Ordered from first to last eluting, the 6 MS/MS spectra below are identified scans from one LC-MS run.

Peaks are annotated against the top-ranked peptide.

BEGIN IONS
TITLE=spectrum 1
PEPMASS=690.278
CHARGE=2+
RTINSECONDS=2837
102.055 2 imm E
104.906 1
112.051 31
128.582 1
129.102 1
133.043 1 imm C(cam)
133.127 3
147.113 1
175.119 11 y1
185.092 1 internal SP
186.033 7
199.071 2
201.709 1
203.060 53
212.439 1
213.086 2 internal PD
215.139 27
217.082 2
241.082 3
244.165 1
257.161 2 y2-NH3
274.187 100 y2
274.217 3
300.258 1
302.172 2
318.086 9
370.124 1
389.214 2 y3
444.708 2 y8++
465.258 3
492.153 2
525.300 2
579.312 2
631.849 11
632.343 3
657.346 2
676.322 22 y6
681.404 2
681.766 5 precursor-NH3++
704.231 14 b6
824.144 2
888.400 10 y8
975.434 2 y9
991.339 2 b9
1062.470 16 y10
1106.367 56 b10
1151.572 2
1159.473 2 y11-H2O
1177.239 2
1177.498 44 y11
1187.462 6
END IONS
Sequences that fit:
- [+42.0106]-C[+57.0215]DSSPDSAEDVR, fairly high
Calculated monoisotopic mass: 1378.5307 Da
Source protein: Alpha-2-HS-glycoprotein (AHSG, P02765)
Protein positions: 132-143
Neutral mass: 1378.541 Da

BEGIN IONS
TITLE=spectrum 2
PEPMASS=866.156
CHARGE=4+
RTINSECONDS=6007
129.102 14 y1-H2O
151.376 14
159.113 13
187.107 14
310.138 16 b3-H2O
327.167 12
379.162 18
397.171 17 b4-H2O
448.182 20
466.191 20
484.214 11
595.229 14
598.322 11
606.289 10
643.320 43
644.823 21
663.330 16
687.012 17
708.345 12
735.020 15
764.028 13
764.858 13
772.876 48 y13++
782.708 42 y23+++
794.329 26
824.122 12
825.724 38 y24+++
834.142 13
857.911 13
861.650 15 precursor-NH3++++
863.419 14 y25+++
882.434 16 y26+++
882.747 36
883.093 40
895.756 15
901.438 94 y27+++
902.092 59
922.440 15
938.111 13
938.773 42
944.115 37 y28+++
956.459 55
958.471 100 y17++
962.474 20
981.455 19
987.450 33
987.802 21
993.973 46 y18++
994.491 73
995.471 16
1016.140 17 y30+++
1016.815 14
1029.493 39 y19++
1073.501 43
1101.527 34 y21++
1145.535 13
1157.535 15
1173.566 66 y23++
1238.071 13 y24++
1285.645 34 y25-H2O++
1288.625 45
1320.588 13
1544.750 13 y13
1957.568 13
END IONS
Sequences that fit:
- EPTSSEQGGLEGSGSAAGEGKPALSEEERQEQTK at M+1, fairly high
Calculated monoisotopic mass: 3459.5874 Da
Source protein: UBX domain-containing protein 1 (UBXN1, Q04323)
Protein positions: 63-96
Neutral mass: 3460.595 Da (M+1 peak)

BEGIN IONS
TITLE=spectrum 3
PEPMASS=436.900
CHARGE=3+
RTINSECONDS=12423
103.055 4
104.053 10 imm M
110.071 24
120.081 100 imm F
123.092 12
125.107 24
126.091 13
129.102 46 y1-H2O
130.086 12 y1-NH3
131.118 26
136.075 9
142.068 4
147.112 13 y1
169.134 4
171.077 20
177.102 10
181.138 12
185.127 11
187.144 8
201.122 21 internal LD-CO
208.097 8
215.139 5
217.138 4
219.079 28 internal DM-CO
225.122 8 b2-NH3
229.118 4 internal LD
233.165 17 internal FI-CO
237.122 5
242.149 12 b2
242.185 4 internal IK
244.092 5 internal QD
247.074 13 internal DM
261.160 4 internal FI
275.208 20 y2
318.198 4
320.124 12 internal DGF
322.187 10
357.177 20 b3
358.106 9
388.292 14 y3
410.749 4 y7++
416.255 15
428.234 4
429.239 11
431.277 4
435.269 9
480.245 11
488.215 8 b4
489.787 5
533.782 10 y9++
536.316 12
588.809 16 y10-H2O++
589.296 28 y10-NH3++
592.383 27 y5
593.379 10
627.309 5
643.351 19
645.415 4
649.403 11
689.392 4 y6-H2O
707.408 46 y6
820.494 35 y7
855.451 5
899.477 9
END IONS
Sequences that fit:
- LQDMLDGFIKK at M+1, fairly high
Calculated monoisotopic mass: 1306.6955 Da
Source protein: Eukaryotic translation initiation factor 5 (EIF5, P55010)
Protein positions: 85-95
Neutral mass: 1307.678 Da (M+1 peak)

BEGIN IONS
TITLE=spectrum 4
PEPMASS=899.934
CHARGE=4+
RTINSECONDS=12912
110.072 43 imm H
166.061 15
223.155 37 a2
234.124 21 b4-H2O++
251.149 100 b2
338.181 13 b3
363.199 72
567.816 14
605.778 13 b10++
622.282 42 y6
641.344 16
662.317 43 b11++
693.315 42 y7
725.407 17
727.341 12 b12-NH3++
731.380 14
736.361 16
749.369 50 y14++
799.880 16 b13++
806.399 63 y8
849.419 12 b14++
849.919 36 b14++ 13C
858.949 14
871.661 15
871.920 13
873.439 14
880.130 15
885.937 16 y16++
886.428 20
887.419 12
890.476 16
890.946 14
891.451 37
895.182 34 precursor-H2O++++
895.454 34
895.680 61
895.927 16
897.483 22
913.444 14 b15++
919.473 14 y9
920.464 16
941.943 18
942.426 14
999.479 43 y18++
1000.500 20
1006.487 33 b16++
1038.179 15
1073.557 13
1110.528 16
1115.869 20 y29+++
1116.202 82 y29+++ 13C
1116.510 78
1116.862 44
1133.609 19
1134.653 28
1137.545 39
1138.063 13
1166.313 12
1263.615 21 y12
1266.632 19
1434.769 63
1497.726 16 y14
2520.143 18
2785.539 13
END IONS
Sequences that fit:
- LHSFESHKDEIFQVQWSPHNETILASSGTDR at M+1, fairly high
Calculated monoisotopic mass: 3594.7128 Da
Source protein: Histone-binding protein RBBP4 (RBBP4, Q09028)
Protein positions: 310-340
Neutral mass: 3595.707 Da (M+1 peak)

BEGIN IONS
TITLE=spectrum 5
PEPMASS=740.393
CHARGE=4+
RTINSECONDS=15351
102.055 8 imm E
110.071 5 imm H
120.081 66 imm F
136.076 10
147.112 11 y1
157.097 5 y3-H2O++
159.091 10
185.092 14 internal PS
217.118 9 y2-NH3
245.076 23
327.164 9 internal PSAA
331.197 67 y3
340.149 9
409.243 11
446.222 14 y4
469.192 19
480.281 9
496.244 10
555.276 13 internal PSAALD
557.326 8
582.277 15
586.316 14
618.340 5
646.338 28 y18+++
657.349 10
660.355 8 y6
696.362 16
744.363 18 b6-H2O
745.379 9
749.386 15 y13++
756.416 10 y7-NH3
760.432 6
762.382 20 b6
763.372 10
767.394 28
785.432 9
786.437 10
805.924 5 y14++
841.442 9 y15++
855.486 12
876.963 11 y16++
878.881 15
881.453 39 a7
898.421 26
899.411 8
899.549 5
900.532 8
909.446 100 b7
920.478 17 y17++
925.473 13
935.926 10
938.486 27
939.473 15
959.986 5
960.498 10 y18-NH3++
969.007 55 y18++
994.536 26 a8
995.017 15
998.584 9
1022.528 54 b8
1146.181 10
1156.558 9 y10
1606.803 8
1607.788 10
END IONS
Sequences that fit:
- LREEFSFIPSAALDLLDHMLTLDPSK, fairly high
Calculated monoisotopic mass: 2957.5208 Da
Source protein: Cyclin-dependent kinase 12 (CDK12, Q9NYV4)
Protein positions: 982-1007
Neutral mass: 2957.543 Da

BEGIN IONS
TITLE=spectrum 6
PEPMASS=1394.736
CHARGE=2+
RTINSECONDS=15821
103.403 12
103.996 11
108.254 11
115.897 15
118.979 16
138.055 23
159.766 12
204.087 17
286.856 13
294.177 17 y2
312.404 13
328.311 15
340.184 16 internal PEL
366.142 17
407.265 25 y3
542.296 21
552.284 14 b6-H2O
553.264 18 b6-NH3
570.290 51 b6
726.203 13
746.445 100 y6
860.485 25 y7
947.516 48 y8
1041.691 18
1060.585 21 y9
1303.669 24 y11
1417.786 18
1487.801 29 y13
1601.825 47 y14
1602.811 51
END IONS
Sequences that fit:
- LDQGGVIQDFINALDQLSNPELLFK at M+1, fairly high
Calculated monoisotopic mass: 2786.4491 Da
Source protein: DNA-dependent protein kinase catalytic subunit (PRKDC, P78527)
Protein positions: 3562-3586
Neutral mass: 2787.457 Da (M+1 peak)

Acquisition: Species sampled: Homo sapiens. Conditions of this sample: strain: HCT116; material: cells; medium: SILAC RPMI 1640 with dialysed fetal bovine serum; method: triple SILAC, Q Exactive DDA Top12 proteome. Proteolysis: trypsin. Method used for fragmentation: HCD.